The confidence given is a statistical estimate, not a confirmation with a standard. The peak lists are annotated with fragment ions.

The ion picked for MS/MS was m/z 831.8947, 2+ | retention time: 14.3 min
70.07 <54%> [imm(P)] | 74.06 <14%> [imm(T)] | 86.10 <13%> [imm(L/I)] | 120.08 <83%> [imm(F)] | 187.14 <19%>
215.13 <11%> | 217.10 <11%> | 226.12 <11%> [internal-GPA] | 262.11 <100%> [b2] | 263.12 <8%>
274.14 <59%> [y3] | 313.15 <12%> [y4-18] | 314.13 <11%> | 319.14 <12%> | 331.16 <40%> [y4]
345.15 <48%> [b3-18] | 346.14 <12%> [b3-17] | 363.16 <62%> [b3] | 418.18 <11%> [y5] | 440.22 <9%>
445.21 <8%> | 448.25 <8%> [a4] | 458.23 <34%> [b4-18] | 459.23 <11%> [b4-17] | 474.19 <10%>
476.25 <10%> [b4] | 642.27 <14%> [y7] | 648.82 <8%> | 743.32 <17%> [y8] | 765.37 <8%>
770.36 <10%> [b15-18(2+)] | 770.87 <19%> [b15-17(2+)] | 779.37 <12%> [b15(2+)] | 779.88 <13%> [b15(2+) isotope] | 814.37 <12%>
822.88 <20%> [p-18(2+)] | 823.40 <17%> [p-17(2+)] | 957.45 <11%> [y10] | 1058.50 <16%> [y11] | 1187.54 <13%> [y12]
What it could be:
  FNTIETTLTHSSGPAS	0.99
PTMs: none
Formula: C71H111N19O27
Calculated mass: 1661.7897 Da
Precursor error: -8.9 ppm
Share of listed intensity explained: 85%
Cleavages seen: 11 of 15
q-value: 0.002
Specificity: one end was not made by the enzyme
Order taken from the database: F1-N2, T7-L8, H10-S11, P14-A15

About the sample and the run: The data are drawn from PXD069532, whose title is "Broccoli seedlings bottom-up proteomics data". Taxonomy: Brassica oleracea var. italica. The sample: material: seedlings. Cleavage enzyme: trypsin. For these measurements the instrument was 6550 iFunnel Q-TOF LC/MS and fragmentation was done by HCD.